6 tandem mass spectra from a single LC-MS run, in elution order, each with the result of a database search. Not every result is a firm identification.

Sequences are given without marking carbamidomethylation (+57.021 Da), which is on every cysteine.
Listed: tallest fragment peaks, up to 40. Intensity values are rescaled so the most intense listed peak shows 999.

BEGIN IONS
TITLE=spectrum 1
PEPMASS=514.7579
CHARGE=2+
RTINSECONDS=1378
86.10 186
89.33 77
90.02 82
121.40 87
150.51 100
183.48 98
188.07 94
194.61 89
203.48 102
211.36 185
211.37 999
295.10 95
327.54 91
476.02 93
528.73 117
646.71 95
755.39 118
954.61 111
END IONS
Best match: ICGYVTSTK, probability 0.60
Fragment ions:
86.10 → Imm-L/I
755.39 → y_7+

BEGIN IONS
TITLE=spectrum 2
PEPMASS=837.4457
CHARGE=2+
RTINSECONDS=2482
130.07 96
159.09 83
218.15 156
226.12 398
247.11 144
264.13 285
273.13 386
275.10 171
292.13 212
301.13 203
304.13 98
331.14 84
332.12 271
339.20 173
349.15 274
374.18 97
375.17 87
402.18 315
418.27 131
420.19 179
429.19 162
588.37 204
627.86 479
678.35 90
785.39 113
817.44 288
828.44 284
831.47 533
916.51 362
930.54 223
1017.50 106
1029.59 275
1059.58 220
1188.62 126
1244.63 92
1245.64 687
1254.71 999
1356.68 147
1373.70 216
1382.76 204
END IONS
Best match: QYGAPQIVNDGITVAK, probability 0.99
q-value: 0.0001; Protein's organism: Synechocystis sp.
Fragment ions:
1254.71 → y_12+
627.86 → y_12++
226.12 → internal PQ
916.51 → y_9+
402.18 → b_4-H2O+
817.44 → y_8+
264.13 → a_2+
828.44 → precursor-H2O++
1029.59 → y_10+
349.15 → b_3+
332.12 → b_3-NH3+
292.13 → b_2+
1382.76 → y_14+
588.37 → y_6+
420.19 → b_4+
339.20 → internal PQI
275.10 → b_2-NH3+
218.15 → y_2+
418.27 → y_4+
331.14 → b_3-H2O+
Likely co-fragmented peptide: NWQGEEVGNASLTLR/2 at m/z 837.42, with b_2+ 301.13, b_3+ 429.19, y_8+ 831.47, y_9+ 930.54, y_10+ 1059.58, y_11+ 1188.62, y_12+ 1245.64, y_13+ 1373.70

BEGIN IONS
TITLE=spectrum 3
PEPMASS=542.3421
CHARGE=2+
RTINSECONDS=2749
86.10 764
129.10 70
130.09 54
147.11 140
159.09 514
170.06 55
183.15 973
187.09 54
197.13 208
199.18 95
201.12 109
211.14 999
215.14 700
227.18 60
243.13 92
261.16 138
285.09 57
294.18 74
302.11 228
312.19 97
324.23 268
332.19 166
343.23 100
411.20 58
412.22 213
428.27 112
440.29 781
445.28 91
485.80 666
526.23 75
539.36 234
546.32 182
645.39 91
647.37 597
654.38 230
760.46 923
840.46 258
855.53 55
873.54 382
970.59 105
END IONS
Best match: LPIITTIAGGK, probability 0.99
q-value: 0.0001; Protein's organism: Synechocystis sp.
Fragment ions:
211.14 → b_2+
183.15 → a_2+
760.46 → y_8+
86.10 → Imm-L/I
215.14 → internal IT
485.80 → y_10++
647.37 → y_7+
873.54 → y_9+
324.23 → b_3+
197.13 → internal IT-H2O
546.32 → y_6+
332.19 → y_4+
147.11 → y_1+
261.16 → y_3+
428.27 → y_9-H2O++
970.59 → y_10+
199.18 → internal II-CO
445.28 → y_5+
129.10 → y_1-H2O+
227.18 → internal II
855.53 → y_9-H2O+
130.09 → y_1-NH3+

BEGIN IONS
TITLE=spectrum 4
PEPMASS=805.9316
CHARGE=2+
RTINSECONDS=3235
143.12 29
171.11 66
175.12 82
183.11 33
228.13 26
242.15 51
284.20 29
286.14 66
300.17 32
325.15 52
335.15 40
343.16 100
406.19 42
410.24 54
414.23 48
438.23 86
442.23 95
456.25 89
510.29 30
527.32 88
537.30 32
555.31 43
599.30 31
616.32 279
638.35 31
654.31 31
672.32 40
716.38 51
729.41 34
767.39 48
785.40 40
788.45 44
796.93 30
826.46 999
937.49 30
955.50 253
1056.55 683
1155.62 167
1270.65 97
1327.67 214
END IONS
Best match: LGIGDVTEPLPLACR, probability 0.99
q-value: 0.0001; Protein's organism: Synechocystis sp.
Fragment ions:
826.46 → y_7+
1056.55 → y_9+
616.32 → y_5+
955.50 → y_8+
1327.67 → y_12+
1155.62 → y_10+
343.16 → internal GIGD
1270.65 → y_11+
456.25 → b_5+
527.32 → a_6+
438.23 → b_5-H2O+
175.12 → y_1+
286.14 → internal IGD
171.11 → b_2+
767.39 → b_8-H2O+
555.31 → b_6+
406.19 → y_3+
785.40 → b_8+
335.15 → y_2+
729.41 → y_6+
537.30 → b_6-H2O+
599.30 → y_5-NH3+
638.35 → b_7-H2O+
796.93 → precursor-H2O++
937.49 → y_8-H2O+
284.20 → b_3+
143.12 → a_2+
228.13 → internal GIG

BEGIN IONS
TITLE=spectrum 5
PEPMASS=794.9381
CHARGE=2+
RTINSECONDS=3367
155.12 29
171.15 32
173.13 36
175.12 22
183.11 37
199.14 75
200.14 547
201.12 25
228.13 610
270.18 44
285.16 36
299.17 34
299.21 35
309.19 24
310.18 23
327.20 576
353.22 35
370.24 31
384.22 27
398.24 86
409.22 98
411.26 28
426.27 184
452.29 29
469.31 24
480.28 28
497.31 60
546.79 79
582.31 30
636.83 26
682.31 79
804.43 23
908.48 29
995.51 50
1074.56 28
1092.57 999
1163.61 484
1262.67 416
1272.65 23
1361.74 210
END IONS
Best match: NIVVAPSILSADFSR, probability 0.99
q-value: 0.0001; Protein's organism: Synechocystis sp.
Fragment ions:
1092.57 → y_10+
228.13 → b_2+
327.20 → b_3+
200.14 → a_2+
1163.61 → y_11+
1262.67 → y_12+
1361.74 → y_13+
426.27 → b_4+
409.22 → y_3+
546.79 → y_10++
682.31 → y_6+
199.14 → internal VV
497.31 → b_5+
995.51 → y_9+
270.18 → internal VVA
183.11 → internal SI-H2O
173.13 → internal SI-CO
299.21 → a_3+
171.15 → internal VV-CO
582.31 → y_11++
908.48 → y_8+
411.26 → internal PSIL
480.28 → b_5-NH3+
1074.56 → y_10-H2O+
201.12 → internal SI
469.31 → a_5+
309.19 → b_3-H2O+
310.18 → b_3-NH3+
175.12 → y_1+

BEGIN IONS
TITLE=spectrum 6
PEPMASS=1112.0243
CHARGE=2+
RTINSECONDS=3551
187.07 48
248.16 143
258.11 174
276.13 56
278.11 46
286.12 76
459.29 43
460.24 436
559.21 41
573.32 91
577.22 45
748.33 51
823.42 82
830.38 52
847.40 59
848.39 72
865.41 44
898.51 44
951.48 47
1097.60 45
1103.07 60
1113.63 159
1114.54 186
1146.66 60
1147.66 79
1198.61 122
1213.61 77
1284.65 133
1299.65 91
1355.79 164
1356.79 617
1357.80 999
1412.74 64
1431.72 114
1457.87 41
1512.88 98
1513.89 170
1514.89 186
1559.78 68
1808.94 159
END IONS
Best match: GEAMFQQFAVYQSYLPDTK, probability 0.99
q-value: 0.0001; Protein's organism: Synechocystis sp.
Fragment ions:
460.24 → y_4+
1114.54 → y_9+
258.11 → b_3+
248.16 → y_2+
1284.65 → y_11+
1431.72 → y_12+
573.32 → y_5+
823.42 → y_7+
1213.61 → y_10+
1559.78 → y_13+
187.07 → b_2+
951.48 → y_8+

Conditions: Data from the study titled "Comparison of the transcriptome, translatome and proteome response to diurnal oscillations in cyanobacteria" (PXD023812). The sample was obtained from Synechocystis sp. PCC 6803 substr. GT-I. Sample details: strain: PCC 6803 substrain GT-I; material: cells; medium: BG-11; setting: turbidostat photobioreactor, artificial day-night light regime, 7% CO2. Protease for the digest: trypsin. Note that the data were acquired on Q Exactive HF with HCD fragmentation.